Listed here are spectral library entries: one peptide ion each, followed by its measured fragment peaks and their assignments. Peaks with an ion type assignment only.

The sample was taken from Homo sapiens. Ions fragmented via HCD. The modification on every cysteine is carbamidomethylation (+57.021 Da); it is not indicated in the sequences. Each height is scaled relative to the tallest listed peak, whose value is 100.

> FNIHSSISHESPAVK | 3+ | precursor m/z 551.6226
(110.072 50) immonium H
(120.082 100) immonium F
(129.103 75) y1-H2O
(130.087 56) y1-NH3
(147.114 69) y1
(201.125 67) internal SI
(225.100 10) internal HS
(234.125 11) a2
(246.183 20) y2
(251.152 19) internal IH
(262.120 99) b2
(384.209 28) y7^2
(414.274 20) y4
(426.889 10) y12^3
(427.225 11) y12^3 iso1
(464.584 22) y13^3
(501.307 29) y5
(502.600 10) y14^3
(512.263 34) b4
(545.949 23) parent-NH3^3
(571.299 55) y11^2
(611.296 22) b11-H2O^2
(620.296 27) b11^2
(630.347 39) y6
(630.822 23) y12-H2O^2
(639.831 81) y12^2
(696.375 33) y13^2
(704.346 31) b13^2
(704.844 31) b13^2 iso1
(854.446 27) y8
(1141.593 22) y11
Confidence: near certain, 99%

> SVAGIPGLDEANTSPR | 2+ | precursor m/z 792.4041
(127.086 2) internal PG-CO
(155.082 2) internal PG
(159.113 8) a2
(175.119 6) y1
(187.108 9) b2
(228.134 1) internal VAG
(240.134 4) b3-H2O
(242.150 2) internal AGI
(255.144 2) y2-NH3
(258.145 5) b3
(268.165 3) internal GIP
(272.172 3) y2
(287.172 5) a4
(297.156 8) b4-H2O
(315.166 24) b4
(359.204 2) y3
(383.193 4) internal PGLD
(400.255 10) a5
(410.239 2) b5-H2O
(428.249 2) b5
(460.252 2) y4
(564.313 2) b7-H2O
(569.779 1) y11-H2O^2
(574.292 2) y5
(578.783 21) y11^2
(583.273 1) internal PGLDEA
(645.331 7) y6
(774.373 12) y7
(889.401 8) y8
(1002.484 3) y9
(1059.507 9) y10
(1138.552 3) y11-H2O
(1139.538 3) y11-NH3
(1156.559 100) y11
(1326.668 2) y13
(1397.711 2) y14
Confidence: near certain, 99%

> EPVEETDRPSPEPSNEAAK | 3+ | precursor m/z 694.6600
(102.055 22) a1
(129.103 47) y1-H2O
(130.087 16) y1-NH3
(147.113 45) y1
(199.108 22) a2
(201.124 24) y2-NH3
(209.092 59) b2-H2O
(218.150 19) y2
(227.104 18) b2
(229.118 55) internal VE
(231.098 13) internal ET
(241.083 15) internal EE-H2O
(259.093 36) internal EE
(289.188 19) y3
(308.161 11) b3-H2O
(358.681 26) y7^2
(437.203 17) b4-H2O
(471.730 12) y9^2
(641.820 17) y12^2
(642.325 26) y12^2 iso1
(699.339 19) y13^2
(716.358 70) y7
(749.860 79) y14^2
(805.379 19) y15-H2O^2
(805.867 19) y15-NH3^2
(814.382 100) y15^2
(869.900 37) y16-H2O^2
(878.903 95) y16^2
(928.435 49) y17^2
(938.416 10) b8-H2O
(942.450 15) y9
(1122.510 19) b10-H2O
Confidence: near certain, 99%

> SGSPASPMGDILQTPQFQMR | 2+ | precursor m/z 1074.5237
(157.098 4) internal SP-CO
(169.098 8) internal PA
(175.120 33) y1
(185.093 7) internal SP
(242.150 8) internal LQ
(256.129 23) internal SPA
(400.184 9) b5
(401.153 26) internal PMGD
(434.219 7) y3
(469.206 10) b6-H2O
(514.238 10) internal PMGDI
(581.287 9) y4
(806.402 100) y6
(907.450 51) y7
(1035.504 43) y8
(1148.588 52) y9
(1261.664 11) y10
(1376.716 13) y11
(1433.730 13) y12
(1661.818 66) y14
Confidence: near certain, 99%

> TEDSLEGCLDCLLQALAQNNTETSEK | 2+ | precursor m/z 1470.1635
(130.087 8) y1-NH3
(147.113 11) y1
(201.123 7) internal SL
(231.098 10) b2
(258.145 7) y2-H2O
(274.122 8) internal CL
(276.157 8) y2
(346.125 8) b3
(363.188 22) y3
(415.147 9) b4-H2O
(433.156 12) b4
(464.236 30) y4
(518.246 8) a5
(528.229 9) b5-H2O
(546.238 10) b5
(593.278 18) y5
(657.274 7) b6-H2O
(675.285 14) b6
(694.330 20) y6
(808.371 21) y7
(874.323 8) b8-H2O
(892.330 11) b8
(922.412 43) y8
(1032.460 7) y9-H2O
(1033.451 13) y9-NH3
(1050.472 41) y9
(1104.477 9) y10-NH3
(1120.444 14) b10
(1121.506 100) y10
(1234.590 57) y11
(1305.626 62) y12
(1393.568 12) b12
(1416.664 22) y13-NH3
(1433.689 42) y13
(1488.631 8) b13-H2O
(1506.639 9) b13
(1546.774 29) y14
(1634.688 8) b14
(1659.861 13) y15
(1687.725 8) b15-H2O
(1705.760 10) b15
(1819.869 20) y16
(1934.938 14) y17
(2047.982 8) y18
(2265.072 12) y20
Confidence: near certain, 99%